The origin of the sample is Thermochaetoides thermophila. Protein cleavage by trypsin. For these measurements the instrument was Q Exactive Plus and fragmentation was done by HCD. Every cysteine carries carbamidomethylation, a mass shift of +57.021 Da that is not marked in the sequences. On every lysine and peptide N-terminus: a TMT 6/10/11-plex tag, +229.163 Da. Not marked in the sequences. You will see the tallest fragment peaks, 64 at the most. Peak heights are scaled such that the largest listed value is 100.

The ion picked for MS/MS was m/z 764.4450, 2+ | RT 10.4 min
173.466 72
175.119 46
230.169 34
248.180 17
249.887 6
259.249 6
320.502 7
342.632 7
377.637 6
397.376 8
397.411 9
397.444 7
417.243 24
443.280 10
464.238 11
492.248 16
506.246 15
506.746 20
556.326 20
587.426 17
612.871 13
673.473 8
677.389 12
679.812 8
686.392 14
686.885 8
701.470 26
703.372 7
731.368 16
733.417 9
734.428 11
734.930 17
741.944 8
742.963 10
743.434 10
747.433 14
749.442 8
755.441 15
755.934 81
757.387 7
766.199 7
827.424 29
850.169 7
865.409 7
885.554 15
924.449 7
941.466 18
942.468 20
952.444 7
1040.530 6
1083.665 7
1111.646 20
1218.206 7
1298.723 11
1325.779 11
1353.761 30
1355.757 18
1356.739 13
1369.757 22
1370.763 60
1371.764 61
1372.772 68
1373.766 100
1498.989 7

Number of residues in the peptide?
It contains 9 residues.

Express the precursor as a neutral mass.
1526.875 Da, which is the difference m/z − 1.00728 multiplied by 2.

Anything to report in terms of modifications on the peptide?
No.

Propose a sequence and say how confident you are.
KNPSPELER [0.95]

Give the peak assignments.
175.119 y1, 230.169 whole tag, 417.243 y3, 443.280 b4++, 556.326 b6++, 587.426 b1, 612.871 b7++, 673.473 a2, 677.389 b8++, 701.470 b2, 755.441 precursor-H2O++, 755.934 precursor-NH3++, 827.424 y7, 885.554 b4, 924.449 y8-NH3, 941.466 y8, 942.468 y8 iso1, 1111.646 b6, 1325.779 a8, 1353.761 b8

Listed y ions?
y1, y3, y7 and y8.

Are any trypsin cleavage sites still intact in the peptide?
1, located after K1.